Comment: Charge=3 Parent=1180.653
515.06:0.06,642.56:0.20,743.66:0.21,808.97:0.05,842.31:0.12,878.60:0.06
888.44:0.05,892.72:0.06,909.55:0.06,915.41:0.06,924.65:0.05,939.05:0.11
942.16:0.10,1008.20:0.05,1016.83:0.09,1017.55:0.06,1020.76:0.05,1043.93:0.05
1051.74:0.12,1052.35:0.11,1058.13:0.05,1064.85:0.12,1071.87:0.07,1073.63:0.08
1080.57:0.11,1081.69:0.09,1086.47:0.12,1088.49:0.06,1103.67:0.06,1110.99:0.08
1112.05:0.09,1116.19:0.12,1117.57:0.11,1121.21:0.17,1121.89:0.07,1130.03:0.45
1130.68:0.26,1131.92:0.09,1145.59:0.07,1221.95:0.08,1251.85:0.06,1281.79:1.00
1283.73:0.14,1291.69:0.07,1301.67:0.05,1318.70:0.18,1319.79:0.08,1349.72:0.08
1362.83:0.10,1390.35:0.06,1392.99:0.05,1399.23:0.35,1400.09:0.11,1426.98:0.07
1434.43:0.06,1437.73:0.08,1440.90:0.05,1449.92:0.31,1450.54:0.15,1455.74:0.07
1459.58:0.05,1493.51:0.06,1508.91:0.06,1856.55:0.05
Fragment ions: 642.56 y6; 743.66 y7 +T; 1281.79 y13; 1437.73 y15 +GV; 1508.91 y16 +A; 1016.83 b21^2; 1052.35 b22^2 +A; 1080.57 b23^2 +G; 1130.03 b24^2 +V; 1349.72 b29^2; 1399.23 b30^2 +V; 1449.92 b31^2 +T; 1362.83 y14-H2O; 1434.43 y31-H2O^2; 1103.67 b11-NH3; 942.16 b20-H2O^2; 1071.87 b23-H2O^2; 1121.21 b24-H2O^2; 1390.35 b30-H2O^2; 1440.90 b31-H2O^2
Interpretation: LLLADEN(deam)GHVGGINLLAAGAMAGVPAASLVTPADVIK [toss-up] or LLLADENGHVGGIN(deam)LLAAGAMAGVPAASLVTPADVIK [long shot]
These differ only in where the modification sits.
Neutral mass: 3538.937 Da

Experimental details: In terms of species, the sample is from Bos taurus. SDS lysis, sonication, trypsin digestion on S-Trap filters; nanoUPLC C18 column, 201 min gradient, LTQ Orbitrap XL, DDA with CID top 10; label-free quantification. Conditions of this sample: material: brain cortex; health: healthy; treatment: adult (7-12 years). Enzymatic digestion was performed using trypsin. Fragmented by CID. Fragment masses are of low resolution, good to about 0.5 m/z.